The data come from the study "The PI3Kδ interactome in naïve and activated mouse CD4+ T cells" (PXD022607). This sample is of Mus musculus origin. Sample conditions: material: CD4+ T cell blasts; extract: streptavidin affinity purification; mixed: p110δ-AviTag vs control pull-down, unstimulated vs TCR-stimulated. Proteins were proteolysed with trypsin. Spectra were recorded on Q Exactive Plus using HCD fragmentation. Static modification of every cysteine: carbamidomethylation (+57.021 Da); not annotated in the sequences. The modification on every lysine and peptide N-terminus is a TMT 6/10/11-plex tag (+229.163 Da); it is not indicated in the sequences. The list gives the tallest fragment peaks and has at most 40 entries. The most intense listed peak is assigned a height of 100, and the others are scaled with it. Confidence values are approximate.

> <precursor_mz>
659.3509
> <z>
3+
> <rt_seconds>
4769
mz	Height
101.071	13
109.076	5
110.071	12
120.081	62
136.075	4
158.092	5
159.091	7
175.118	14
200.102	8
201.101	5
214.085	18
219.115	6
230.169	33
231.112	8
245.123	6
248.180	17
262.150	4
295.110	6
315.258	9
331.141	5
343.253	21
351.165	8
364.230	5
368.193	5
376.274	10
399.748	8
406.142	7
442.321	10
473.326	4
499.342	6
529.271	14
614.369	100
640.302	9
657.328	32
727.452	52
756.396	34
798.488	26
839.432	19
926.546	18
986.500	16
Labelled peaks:
175.118 y1
262.150 y2
529.271 y5
657.328 y6
756.396 y7
343.253 b1
442.321 b2
499.342 b3
614.369 b4
727.452 b5
798.488 b6
926.546 b7
158.092 y1-NH3
245.123 y2-NH3
640.302 y6-NH3
839.432 y8-CH4SO
986.500 y9-CH4SO
315.258 a1
200.102 internal AQ
295.110 internal FM[+15.9949]
101.071 imm(Q)
120.081 imm(F)
230.169 intact tag
Potential peptides:
1. IVGDLAQFM[+15.9949]VQN[-17.0265]GLSR	fair, 65%
Neutral mass: 1975.031 Da